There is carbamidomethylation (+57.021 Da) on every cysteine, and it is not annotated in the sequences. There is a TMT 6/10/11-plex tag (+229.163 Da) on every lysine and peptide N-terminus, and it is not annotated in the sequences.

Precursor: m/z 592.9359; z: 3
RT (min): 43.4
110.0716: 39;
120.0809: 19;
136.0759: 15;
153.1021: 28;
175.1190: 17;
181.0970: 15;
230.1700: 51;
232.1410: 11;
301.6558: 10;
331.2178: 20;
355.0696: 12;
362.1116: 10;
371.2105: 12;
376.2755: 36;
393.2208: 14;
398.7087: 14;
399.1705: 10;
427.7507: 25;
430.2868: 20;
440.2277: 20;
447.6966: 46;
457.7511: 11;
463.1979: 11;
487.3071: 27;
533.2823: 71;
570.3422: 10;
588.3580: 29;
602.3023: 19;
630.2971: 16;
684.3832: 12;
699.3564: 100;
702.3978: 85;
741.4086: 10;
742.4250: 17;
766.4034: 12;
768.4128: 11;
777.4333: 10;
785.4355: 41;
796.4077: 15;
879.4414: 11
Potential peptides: {"TVGTNT(ph)PPS(ph)PGFGR": 0.99}
Molecular formula: C68[13C]4H116N19[15N]O28P2; Theoretical neutral mass: 1775.7848 Da; Mass error: +0.6 ppm; Share of listed intensity explained: 66%; Backbone bonds with an ion: 10 of 13; Source protein: Tensin-1 (Tns1, E9Q0S6); Protein positions: 1338-1351
Fragment assignments: 120.0809 [imm. F], 175.1190 [y1+], 230.1700 [tag ion], 232.1410 [y2+], 301.6558 [y6-H3PO4++], 331.2178 [b1+], 362.1116 [internal-PPS(ph)], 398.7087 [y8-H3PO4++], 399.1705 [y7++], 430.2868 [b2+], 447.6966 [y8++], 487.3071 [b3+], 533.2823 [y5+], 570.3422 [b4-H2O+], 588.3580 [b4+], 602.3023 [y6-H3PO4+], 684.3832 [b5-H2O+], 699.3564 [y7-H3PO4+], 702.3978 [b5+], 785.4355 [b6-H3PO4+], 796.4077 [y8-H3PO4+]

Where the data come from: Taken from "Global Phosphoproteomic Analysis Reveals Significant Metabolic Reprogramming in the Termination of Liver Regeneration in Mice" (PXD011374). Sample organism: Mus musculus. Recorded for this sample: material: liver; extract: phosphopeptides (IMAC enrichment). The digesting enzyme was trypsin. Tandem mass spectra were obtained on Q Exactive Plus by means of HCD fragmentation.